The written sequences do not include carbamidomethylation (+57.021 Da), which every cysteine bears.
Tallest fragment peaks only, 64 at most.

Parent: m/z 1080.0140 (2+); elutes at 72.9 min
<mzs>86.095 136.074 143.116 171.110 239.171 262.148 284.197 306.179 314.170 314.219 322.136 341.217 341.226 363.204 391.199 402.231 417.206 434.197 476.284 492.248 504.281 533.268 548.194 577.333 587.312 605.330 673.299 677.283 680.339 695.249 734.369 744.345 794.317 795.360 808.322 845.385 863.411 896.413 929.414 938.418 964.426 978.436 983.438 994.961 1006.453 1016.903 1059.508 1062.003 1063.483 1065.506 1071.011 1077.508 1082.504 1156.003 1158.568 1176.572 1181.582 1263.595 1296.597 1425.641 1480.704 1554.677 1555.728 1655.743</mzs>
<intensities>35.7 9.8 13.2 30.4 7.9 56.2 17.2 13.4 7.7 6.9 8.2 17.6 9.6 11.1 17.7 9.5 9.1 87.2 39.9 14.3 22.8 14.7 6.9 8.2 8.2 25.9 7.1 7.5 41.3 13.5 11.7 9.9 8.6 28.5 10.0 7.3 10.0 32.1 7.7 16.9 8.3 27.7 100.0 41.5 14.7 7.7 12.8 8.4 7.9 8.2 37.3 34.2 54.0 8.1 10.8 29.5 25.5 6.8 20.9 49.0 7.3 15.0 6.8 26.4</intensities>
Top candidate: GILGYTEEDVVSTDFVGDSR
Est. probability: 99%
Mods: none; Molecular formula: C93H143N23O36; Share of listed intensity explained: 81%; Bonds covered: 16 of 19; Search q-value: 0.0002; Observed mass: 2158.013 Da; Stretches of unproven order: G1-I2, G17-D18, S19-R20
Marked peaks: y9 at 983.438, y4 at 434.197, y2 at 262.148, y10 at 1082.504, y13 at 1425.641, y18++ at 994.961, y6 at 680.339, a5 at 476.284, precursor-H2O++ at 1071.011, Imm-L/I at 86.095, b10 at 1077.508, y8 at 896.413, b2 at 171.110, b11 at 1176.572, y7 at 795.360, b9 at 978.436, y15 at 1655.743, b6 at 605.330, y11 at 1181.582, b5 at 504.281, y12 at 1296.597, b4 at 341.217, b3 at 284.197, y17++ at 938.418, y14 at 1554.677, y5 at 533.268, a2 at 143.116, b10-H2O at 1059.508, b7 at 734.369, b11-H2O at 1158.568, b8 at 863.411, Imm-Y at 136.074, a6 at 577.333, internal GYT at 322.136, b6-H2O at 587.312, internal DVV at 314.170, y17-H2O++ at 929.414, b12 at 1263.595

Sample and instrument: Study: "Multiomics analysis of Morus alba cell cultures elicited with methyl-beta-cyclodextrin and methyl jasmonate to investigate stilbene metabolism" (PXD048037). Organism: Morus alba. Recorded for this sample: material: suspension culture cells; extract: total protein, phenol extraction, tryptic digest. Protein digestion was performed with trypsin. The mass spectrometer used was 6550 iFunnel Q-TOF LC/MS, with CID as the fragmentation method.